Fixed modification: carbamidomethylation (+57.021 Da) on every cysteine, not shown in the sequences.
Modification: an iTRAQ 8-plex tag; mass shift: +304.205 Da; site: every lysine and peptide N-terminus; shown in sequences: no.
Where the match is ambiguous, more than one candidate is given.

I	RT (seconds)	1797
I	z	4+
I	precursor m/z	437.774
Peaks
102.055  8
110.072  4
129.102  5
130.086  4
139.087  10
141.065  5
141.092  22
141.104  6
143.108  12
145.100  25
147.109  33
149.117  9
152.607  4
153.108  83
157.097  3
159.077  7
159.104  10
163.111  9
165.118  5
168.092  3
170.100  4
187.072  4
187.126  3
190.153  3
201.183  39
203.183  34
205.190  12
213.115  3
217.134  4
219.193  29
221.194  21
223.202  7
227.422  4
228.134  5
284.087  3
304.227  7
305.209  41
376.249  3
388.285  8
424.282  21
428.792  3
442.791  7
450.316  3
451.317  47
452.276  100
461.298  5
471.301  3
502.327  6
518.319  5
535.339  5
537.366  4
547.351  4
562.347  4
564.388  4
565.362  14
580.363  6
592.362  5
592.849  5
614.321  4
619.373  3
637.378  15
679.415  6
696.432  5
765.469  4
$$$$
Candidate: FINKGEK
ID confidence: high
Alternatives: n/a
PTMs: only the fixed ones
Elemental formula: C59[13C]21H134N19[15N]3O20
Monoisotopic mass: 1747.0760 Da
Intensity explained: 36%
Cleavages seen: 6 of 6
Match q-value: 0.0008
Protein match: H/ACA ribonucleoprotein complex subunit 2 (NHP2, A0A452EPY4)
Residues: 70-76
Residues whose order the peaks leave open: none
Peak labels: b1 at 452.276 | y1 at 451.317 | tag ion at 305.209 | a1 at 424.282 | y3 at 637.378 | b2 at 565.362 | Imm-E at 102.055 | y2 at 580.363 | b3 at 679.415 | y5(2+) at 592.362 | y4(2+) at 535.339 | b2-H2O at 547.351 | y2-H2O at 562.347 | a2 at 537.366 | y3-H2O at 619.373

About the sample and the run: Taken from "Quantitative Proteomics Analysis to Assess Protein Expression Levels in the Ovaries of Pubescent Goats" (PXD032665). The biological source of the sample is Capra hircus. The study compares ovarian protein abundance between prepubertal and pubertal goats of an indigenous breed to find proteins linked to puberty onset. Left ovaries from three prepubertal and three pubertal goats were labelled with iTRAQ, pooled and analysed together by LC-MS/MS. Recorded for this sample: strain: Anhui white goat; material: ovary; itraq mix: prepubertal and pubertal ovaries. The proteins were cleaved with trypsin. Spectrometer: Q Exactive HF.